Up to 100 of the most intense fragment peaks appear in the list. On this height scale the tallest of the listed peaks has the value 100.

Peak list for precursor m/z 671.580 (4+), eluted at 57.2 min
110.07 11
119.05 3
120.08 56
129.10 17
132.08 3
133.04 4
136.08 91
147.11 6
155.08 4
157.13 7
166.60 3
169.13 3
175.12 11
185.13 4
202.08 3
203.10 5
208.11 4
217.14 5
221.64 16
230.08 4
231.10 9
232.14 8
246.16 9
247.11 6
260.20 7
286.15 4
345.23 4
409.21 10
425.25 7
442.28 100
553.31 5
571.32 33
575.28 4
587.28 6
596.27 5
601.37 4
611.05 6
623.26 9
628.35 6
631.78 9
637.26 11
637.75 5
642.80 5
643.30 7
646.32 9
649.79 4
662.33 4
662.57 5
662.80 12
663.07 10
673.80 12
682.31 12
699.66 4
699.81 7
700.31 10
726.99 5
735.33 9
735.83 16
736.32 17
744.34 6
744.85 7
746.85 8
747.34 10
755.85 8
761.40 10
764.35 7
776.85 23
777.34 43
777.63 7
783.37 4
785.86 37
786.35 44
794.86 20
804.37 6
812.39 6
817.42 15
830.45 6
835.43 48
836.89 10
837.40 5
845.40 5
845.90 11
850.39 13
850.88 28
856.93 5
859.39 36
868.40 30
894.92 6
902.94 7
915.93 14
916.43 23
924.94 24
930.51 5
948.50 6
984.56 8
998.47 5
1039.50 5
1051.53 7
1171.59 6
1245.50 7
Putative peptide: QPHFGGEVSPHQDATFLYTEPLGR
How sure: 0.90
Elemental formula: C121H175N33O37; Intensity explained: 58%; Cleavages seen: 10 of 23; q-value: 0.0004; From protein: Phytanoyl-CoA dioxygenase domain-containing protein 1 (Phyhd1, Q9DB26); Organism: Mus musculus; Order not shown by the fragments: Q1-H11, Q12-A14, Y18-T19
Fragment annotation:
  110.07 immonium H
  120.08 immonium F
  136.08 immonium Y
  175.12 y1
  203.10 internal TE-CO
  208.11 b2-H2O
  221.64 y4 2+
  231.10 internal TE
  232.14 y2
  345.23 y3
  409.21 y7-H2O 2+
  425.25 y4-NH3
  442.28 y4
  553.31 y5-H2O
  571.32 y5
  587.28 b11 2+
  642.80 b12-NH3 2+
  643.30 b12-NH3 2+ isotope
  699.81 b13-H2O 2+
  700.31 b13-NH3 2+
  735.83 b14-NH3 2+
  744.34 b14 2+
  744.85 b14 2+ isotope
  785.86 b15-H2O 2+
  786.35 b15-NH3 2+
  794.86 b15 2+
  817.42 y7-H2O
  835.43 y7
  859.39 b16-H2O 2+
  868.40 b16 2+
  915.93 b17-H2O 2+
  916.43 b17-NH3 2+
  924.94 b17 2+
  930.51 y8-H2O

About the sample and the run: The sample originates from Mus musculus. Sample conditions: material: primary myoblasts; genotype: floxed control (Tnf flox); time: 2 days differentiation; extract: cytoplasmic protein fraction. The digest was prepared with trypsin. These are HCD spectra acquired on Orbitrap Exploris 480.